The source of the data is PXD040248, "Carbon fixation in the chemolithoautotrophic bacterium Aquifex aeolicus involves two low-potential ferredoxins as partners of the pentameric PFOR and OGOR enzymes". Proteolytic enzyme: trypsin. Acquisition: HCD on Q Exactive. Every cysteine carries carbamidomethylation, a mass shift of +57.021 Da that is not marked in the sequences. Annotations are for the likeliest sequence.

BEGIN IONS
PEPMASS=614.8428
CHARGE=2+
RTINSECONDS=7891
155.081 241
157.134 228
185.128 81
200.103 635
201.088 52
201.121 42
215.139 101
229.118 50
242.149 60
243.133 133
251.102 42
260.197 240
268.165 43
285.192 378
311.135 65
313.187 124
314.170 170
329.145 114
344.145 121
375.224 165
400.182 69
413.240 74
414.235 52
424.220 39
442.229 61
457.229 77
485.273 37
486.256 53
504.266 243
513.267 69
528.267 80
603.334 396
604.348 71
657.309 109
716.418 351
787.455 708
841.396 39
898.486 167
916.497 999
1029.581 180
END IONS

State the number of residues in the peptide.
12 residues long.

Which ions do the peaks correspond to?
916.497 -> y8, 787.455 -> y7, 200.103 -> b3, 603.334 -> y5, 285.192 -> a4, 716.418 -> y6, 504.266 -> y4, 260.197 -> y2, 157.134 -> internal AI-CO, 1029.581 -> y9, 314.170 -> internal AIE, 898.486 -> y8-H2O, 375.224 -> y3, 243.133 -> internal IE, 313.187 -> b4, 344.145 -> internal VED, 215.139 -> internal IE-CO, 185.128 -> internal AI, 457.229 -> internal IVED, 413.240 -> internal EAIV, 513.267 -> b6, 442.229 -> b5, 242.149 -> internal GAI, 486.256 -> y4-H2O, 201.088 -> internal EA, 414.235 -> a5, 229.118 -> internal VE, 201.121 -> internal VE-CO, 424.220 -> b5-H2O, 485.273 -> a6

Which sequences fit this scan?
{"AGAIEAIVEDLK": "near certain, 99%"}